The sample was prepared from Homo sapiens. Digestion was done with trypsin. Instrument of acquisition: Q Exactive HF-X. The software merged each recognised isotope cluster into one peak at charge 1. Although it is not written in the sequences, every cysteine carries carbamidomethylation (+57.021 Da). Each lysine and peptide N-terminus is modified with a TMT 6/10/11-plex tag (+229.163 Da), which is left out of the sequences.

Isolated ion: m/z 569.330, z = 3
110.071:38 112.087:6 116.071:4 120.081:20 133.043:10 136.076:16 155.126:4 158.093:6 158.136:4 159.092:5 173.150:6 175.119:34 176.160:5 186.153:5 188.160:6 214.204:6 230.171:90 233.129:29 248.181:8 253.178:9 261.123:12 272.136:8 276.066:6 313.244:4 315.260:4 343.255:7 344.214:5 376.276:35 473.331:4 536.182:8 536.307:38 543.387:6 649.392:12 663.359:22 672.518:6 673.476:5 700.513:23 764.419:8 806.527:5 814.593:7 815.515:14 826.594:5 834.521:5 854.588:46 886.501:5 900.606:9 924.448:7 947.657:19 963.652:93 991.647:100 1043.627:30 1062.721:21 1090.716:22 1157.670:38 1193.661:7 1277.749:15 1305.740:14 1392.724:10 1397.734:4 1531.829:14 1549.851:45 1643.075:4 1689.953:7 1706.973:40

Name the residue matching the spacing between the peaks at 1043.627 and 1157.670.
The spacing of 114.043 matches asparagine (N), whose residue mass is 114.043.

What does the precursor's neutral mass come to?
It comes to 1704.968 Da, via (m/z − 1.00728) × 3.

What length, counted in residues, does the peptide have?
10 residues in total.

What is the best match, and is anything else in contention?
1. NKNIDNFLNR, high

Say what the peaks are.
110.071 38 unassigned
112.087 6 imm R-NH3
116.071 4 unassigned
120.081 20 imm F
133.043 10 unassigned
136.076 16 unassigned
155.126 4 unassigned
158.093 6 y1-NH3
158.136 4 unassigned
159.092 5 unassigned
173.150 6 unassigned
175.119 34 y1
176.160 5 unassigned
186.153 5 unassigned
188.160 6 unassigned
214.204 6 unassigned
230.171 90 cleaved tag
233.129 29 unassigned
248.181 8 unassigned
253.178 9 unassigned
261.123 12 unassigned
272.136 8 y2-NH3
276.066 6 unassigned
313.244 4 unassigned
315.260 4 unassigned
343.255 7 unassigned
344.214 5 b1
376.276 35 unassigned
473.331 4 unassigned
536.182 8 unassigned
536.307 38 unassigned
543.387 6 unassigned
649.392 12 unassigned
663.359 22 y5
672.518 6 unassigned
673.476 5 a2
700.513 23 unassigned
764.419 8 unassigned
806.527 5 unassigned
814.593 7 unassigned
815.515 14 b3
826.594 5 unassigned
834.521 5 unassigned
854.588 46 unassigned
886.501 5 unassigned
900.606 9 unassigned
924.448 7 unassigned
947.657 19 unassigned
963.652 93 unassigned
991.647 100 unassigned
1043.627 30 b5
1062.721 21 unassigned
1090.716 22 unassigned
1157.670 38 b6
1193.661 7 unassigned
1277.749 15 unassigned
1305.740 14 unassigned
1392.724 10 unassigned
1397.734 4 unassigned
1531.829 14 unassigned
1549.851 45 unassigned
1643.075 4 unassigned
1689.953 7 unassigned
1706.973 40 unassigned